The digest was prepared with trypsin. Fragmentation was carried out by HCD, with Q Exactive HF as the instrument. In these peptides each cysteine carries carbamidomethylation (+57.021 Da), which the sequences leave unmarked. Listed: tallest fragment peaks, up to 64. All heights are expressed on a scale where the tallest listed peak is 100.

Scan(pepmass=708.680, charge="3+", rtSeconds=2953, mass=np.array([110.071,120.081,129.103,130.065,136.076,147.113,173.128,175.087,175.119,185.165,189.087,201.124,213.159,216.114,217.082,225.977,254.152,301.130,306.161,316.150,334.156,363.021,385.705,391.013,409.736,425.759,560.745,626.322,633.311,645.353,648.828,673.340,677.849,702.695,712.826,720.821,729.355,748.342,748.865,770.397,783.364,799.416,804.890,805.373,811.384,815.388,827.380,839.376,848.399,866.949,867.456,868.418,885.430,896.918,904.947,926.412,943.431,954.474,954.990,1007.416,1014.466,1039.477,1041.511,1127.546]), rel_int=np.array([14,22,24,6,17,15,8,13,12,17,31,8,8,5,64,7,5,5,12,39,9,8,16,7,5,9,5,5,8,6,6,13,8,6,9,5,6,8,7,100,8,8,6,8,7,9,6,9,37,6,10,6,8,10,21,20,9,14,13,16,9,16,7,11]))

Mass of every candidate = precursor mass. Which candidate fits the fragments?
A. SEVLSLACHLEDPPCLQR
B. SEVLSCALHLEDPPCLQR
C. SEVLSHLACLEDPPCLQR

A, peptide SEVLSLACHLEDPPCLQR. Number of matched b and y ions: 15 for A, 13 for B and 13 for C.

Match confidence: 0.99
Interpreted peaks:
175.119: y1
673.340: y5
770.397: y6
385.705: y6++
885.430: y7
1014.466: y8
1127.546: y9
712.826: y11++
748.342: y12++
804.890: y13++
848.399: y14++
904.947: y15++
954.474: y16++
217.082: b2
316.150: b3
189.087: a2
173.128: int. LS-CO
185.165: int. VL-CO
201.124: int. LS
213.159: int. VL
110.071: imm. H